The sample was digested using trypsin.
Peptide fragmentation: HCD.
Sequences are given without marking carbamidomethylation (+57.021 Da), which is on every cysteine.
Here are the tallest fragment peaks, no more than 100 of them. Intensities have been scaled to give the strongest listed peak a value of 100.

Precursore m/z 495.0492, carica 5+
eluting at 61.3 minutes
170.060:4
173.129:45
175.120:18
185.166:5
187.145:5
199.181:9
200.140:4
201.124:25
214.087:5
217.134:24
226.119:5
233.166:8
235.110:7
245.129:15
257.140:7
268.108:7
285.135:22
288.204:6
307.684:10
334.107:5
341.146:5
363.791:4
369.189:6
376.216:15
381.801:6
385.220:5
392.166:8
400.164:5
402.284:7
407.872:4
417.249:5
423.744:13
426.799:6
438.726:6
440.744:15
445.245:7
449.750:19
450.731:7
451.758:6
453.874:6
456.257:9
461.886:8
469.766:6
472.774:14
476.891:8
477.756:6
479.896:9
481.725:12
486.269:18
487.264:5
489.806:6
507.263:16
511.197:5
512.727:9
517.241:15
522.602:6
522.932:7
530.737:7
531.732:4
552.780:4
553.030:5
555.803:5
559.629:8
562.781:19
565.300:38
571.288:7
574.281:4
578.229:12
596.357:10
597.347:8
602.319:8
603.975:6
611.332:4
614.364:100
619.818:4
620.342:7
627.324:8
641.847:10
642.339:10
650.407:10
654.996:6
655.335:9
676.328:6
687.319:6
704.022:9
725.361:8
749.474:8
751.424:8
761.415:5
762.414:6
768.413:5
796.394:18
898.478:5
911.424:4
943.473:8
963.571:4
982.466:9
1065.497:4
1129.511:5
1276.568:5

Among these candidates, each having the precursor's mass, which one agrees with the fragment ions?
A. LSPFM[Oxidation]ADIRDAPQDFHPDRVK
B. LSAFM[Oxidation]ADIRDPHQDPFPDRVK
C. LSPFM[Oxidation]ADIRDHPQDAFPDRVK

A, LSPFM[Oxidation]ADIRDAPQDFHPDRVK. The b and y ion matches total 16 for A, 7 for B and 11 for C.

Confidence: confident, 99%
Assignments:
mz,ion
614.364,y5
173.129,a2
565.300,y14+++
201.124,b2
562.781,y9-NH3++
449.750,y7++
507.263,y8++
440.744,y7-H2O++
376.216,y6++
578.229,internal-PFM[Oxidation]AD
307.684,y5++
596.357,y5-H2O
655.335,y11++
456.257,internal-ADIR
725.361,y18+++
627.324,y16+++
751.424,y6
392.166,internal-PFM[Oxidation]
571.288,y9++
402.284,y3
445.245,b4
676.328,y17+++
369.189,internal-PDR
417.249,a4
400.164,internal-DFH
334.107,internal-M[Oxidation]AD
341.146,internal-PQD
385.220,internal-DIR
619.818,y10++